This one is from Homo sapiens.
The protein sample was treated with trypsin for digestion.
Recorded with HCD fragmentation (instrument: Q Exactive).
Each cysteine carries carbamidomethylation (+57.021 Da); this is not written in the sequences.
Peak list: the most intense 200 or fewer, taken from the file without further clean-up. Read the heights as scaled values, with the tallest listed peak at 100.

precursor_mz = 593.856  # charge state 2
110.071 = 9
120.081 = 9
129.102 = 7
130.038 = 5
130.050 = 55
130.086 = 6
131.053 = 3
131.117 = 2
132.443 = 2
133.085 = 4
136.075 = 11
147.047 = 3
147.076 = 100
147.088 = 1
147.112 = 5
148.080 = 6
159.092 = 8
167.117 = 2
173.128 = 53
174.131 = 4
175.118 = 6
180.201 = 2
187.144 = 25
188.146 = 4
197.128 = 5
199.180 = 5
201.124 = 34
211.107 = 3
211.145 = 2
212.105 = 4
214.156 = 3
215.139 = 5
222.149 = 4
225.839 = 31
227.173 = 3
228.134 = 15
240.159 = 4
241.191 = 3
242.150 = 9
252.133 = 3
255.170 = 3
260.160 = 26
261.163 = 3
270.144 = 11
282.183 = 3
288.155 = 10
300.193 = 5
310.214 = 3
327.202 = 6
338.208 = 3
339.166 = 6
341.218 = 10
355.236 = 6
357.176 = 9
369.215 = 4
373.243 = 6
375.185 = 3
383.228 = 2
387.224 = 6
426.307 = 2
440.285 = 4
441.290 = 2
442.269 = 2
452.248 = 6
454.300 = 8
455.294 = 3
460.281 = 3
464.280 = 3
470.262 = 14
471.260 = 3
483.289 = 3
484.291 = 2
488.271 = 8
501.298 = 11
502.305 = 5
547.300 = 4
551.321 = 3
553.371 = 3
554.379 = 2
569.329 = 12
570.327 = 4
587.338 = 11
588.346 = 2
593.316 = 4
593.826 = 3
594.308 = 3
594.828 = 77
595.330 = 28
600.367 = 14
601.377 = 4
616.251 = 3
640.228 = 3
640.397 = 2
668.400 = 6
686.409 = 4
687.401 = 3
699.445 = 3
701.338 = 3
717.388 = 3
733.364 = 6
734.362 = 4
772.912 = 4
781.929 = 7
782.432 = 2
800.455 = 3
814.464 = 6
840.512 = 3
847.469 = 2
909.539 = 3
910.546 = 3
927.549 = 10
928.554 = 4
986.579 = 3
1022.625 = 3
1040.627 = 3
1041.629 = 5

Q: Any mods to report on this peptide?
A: The answer is no.

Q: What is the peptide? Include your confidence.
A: SLSSLVVQLLQ [99%]

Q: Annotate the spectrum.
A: 147.076 [y1], 130.050 [y1-NH3], 173.128 [a2], 201.124 [b2], 260.160 [y2], 228.134 [int(VQ)], 470.262 [b5-H2O], 600.367 [y5], 569.329 [b6-H2O], 501.298 [y4], 270.144 [b3-H2O], 587.338 [b6], 341.218 [int(VQL)], 927.549 [b9], 288.155 [b3], 242.150 [y2-H2O], 357.176 [b4-H2O], 488.271 [b5], 454.300 [int(VQLL)], 373.243 [y3], 327.202 [int(VVQ)], 814.464 [b8], 387.224 [int(SSLV)], 355.236 [y3-H2O], 148.080 [y1 isotope], 668.400 [b7-H2O], 502.305 [y4 isotope], 300.193 [int(SLV)], 199.180 [int(LL-CO)], 928.554 [b9 isotope], 174.131 [a2 isotope], 686.409 [b7], 570.327 [b6-H2O isotope], 440.285 [int(LVVQ)], 909.539 [b9-H2O], 282.183 [int(SLV-H2O)], 1040.627 [b10], 1022.625 [b10-H2O], 227.173 [int(LL)], 483.289 [y4-H2O], 131.053 [y1-NH3 isotope], 699.445 [y6], 375.185 [b4], 261.163 [y2 isotope], 986.579 [y9], 910.546 [b9-H2O isotope], 588.346 [b6 isotope], 441.290 [int(LVVQ) isotope]

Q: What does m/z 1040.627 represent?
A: The signal at m/z 1040.627 corresponds to b10, namely the first 10 residues (SLSSLVVQLL), charge 1+.

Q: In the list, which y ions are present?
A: y1, y2, y3, y4, y5, y6 and y9.